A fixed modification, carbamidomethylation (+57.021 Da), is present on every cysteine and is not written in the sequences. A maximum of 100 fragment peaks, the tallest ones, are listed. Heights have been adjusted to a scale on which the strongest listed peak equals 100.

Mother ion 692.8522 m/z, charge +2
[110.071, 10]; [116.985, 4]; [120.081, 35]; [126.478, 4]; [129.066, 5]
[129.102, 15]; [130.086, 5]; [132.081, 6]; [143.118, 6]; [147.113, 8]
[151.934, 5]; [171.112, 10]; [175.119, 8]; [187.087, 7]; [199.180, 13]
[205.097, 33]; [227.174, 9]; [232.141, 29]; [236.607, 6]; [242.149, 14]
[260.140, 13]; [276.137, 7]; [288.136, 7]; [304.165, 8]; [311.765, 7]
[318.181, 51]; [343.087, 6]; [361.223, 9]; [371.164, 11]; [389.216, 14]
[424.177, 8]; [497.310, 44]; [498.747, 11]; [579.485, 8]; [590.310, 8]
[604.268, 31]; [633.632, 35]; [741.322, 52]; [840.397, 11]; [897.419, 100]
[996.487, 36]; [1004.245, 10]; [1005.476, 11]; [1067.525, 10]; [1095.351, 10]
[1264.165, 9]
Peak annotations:
m/z 175.119: y1 +R
m/z 232.141: y2 +G
m/z 604.268: y5 +NEE
m/z 741.322: y6 +H
m/z 371.164: y6^2+
m/z 840.397: y7 +V
m/z 897.419: y8 +G
m/z 996.487: y9 +V
m/z 498.747: y9^2+
m/z 1067.525: y10 +A
m/z 205.097: b2 +FG
m/z 318.181: b3 +L
m/z 389.216: b4 +A
m/z 187.087: b2-H2O
m/z 361.223: a4
m/z 143.118: GL-CO internal
m/z 171.112: GL internal
m/z 242.149: GLA internal
m/z 110.071: Imm-H
m/z 120.081: Imm-F
Ranked matches: {"FGLAVGVHNEEGR": 0.99}
Calculated mass: 1383.6895 Da
Precursor error: +0.2 ppm
Intensity explained: 64%

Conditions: In terms of species, the sample is from Arabidopsis thaliana. The sample: material: seedlings, 3 days old; strain: Col-0; genotype: wild type (no FLAG tag); extract: anti-FLAG immunoprecipitate; method: in-gel digest, nanoLC-MS/MS Q Exactive. Protease used: trypsin. Precursor fragmentation: HCD.